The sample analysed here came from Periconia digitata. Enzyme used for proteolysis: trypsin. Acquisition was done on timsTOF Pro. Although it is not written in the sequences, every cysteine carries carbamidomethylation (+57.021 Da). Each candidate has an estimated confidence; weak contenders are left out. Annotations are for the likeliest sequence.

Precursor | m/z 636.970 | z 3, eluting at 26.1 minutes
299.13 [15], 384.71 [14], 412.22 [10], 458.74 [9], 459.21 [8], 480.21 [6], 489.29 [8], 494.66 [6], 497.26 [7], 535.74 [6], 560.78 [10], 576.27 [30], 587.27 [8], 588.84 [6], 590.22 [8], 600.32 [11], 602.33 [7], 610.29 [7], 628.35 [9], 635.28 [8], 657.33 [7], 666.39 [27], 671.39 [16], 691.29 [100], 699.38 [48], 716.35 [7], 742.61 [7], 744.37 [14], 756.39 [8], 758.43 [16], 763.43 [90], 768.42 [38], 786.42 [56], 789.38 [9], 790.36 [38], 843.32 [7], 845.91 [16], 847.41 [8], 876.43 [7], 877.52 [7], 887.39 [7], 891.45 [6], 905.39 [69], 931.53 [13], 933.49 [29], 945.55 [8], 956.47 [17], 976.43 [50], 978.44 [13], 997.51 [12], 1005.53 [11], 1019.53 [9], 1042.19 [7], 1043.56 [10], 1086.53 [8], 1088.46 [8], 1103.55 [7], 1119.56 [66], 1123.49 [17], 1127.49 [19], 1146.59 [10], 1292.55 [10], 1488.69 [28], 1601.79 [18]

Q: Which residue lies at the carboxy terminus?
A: Arginine (R)

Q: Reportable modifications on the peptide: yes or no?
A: None to report.

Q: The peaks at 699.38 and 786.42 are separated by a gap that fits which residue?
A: Observed 87.04, residue mass 87.03, matched to serine (S).

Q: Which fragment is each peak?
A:
576.27 → y5
691.29 → y6 +D
790.36 → y7 +V
905.39 → y8 +D
976.43 → y9 +A
1123.49 → y10 +F
845.91 → y15^2+
600.32 → b5
699.38 → b6 +V
786.42 → b7 +S
933.49 → b8 +F
1119.56 → b10 +AD
887.39 → y8-H2O
480.21 → y9-NH3^2+
768.42 → b7-H2O
384.71 → b7-H2O^2+
458.74 → b8-NH3^2+
758.43 → a7
412.22 → int PQVS

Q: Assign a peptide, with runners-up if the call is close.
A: {"AFRPQVSFADVDNDTAR": "99%"}

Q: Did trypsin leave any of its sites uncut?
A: None were missed.

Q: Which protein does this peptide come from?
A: Major facilitator superfamily (MFS) profile domain-containing protein (PDIGIT_LOCUS6730, A0A9W4XUT4), residues 484 to 500.

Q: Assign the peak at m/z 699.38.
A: The annotation at m/z 699.38 is b6, which stands for the first 6 residues (AFRPQV), charge 1+.